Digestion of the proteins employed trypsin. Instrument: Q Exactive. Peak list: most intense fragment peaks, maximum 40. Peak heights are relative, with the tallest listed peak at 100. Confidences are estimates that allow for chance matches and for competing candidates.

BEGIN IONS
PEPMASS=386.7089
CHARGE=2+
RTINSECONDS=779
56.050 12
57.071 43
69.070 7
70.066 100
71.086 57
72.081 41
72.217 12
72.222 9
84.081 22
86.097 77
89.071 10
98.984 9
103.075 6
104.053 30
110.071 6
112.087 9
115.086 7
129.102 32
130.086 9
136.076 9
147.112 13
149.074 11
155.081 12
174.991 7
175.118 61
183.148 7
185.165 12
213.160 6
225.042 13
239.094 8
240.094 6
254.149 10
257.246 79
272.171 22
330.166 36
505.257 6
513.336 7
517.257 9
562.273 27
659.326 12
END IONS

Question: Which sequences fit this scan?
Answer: IPGQMAR, probable, 95%

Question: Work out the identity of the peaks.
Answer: 70.066 (imm. P), 86.097 (imm. L/I), 104.053 (imm. M), 112.087 (imm. R-NH3), 155.081 (int. PG), 175.118 (y1), 183.148 (a2), 330.166 (y6^2), 505.257 (y4), 562.273 (y5), 659.326 (y6)

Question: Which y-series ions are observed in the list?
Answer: y1, y4, y5 and y6.